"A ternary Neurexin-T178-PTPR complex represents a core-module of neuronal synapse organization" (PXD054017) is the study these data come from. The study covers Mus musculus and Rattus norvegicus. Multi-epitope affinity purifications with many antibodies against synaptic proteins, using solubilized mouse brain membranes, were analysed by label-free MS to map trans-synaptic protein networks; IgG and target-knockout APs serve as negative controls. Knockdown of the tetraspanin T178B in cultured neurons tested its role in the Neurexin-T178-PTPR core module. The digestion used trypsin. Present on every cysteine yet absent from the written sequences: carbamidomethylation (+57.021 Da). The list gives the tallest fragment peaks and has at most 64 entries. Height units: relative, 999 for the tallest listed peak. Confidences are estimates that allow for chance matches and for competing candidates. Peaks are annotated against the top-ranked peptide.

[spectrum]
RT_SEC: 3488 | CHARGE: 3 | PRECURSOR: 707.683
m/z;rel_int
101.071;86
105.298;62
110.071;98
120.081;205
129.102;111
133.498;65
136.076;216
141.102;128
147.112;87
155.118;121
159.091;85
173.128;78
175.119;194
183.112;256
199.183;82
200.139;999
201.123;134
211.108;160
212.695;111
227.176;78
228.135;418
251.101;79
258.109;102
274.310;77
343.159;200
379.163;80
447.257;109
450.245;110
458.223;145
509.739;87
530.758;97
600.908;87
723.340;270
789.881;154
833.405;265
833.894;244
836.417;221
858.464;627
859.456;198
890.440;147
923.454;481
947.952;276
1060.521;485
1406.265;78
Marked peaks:
175.119: y1
450.245: y3
723.340: y6
836.417: y7
923.454: y8
1060.521: y9
530.758: y9(2+)
789.881: y13(2+)
833.405: y14(2+)
228.135: b2
343.159: b3
211.108: b2-NH3
200.139: a2
173.128: internal LS-CO
183.112: internal LS-H2O
201.123: internal LS
251.101: internal SY
258.109: internal EQ
101.071: immonium Q
110.071: immonium H
120.081: immonium F
136.076: immonium Y
Proposed peptide: NLDLSYNQLHSLGSEQFR, probability 99%
Modifications: none
Formula: C92H141N27O31
Calculated monoisotopic mass: 2120.0287 Da
Cleavages seen: 10 of 17
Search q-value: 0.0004
Neutral mass: 2120.027 Da
Order not shown by the fragments: N1-L2, Y6-L9, G13-E15, Q16-F17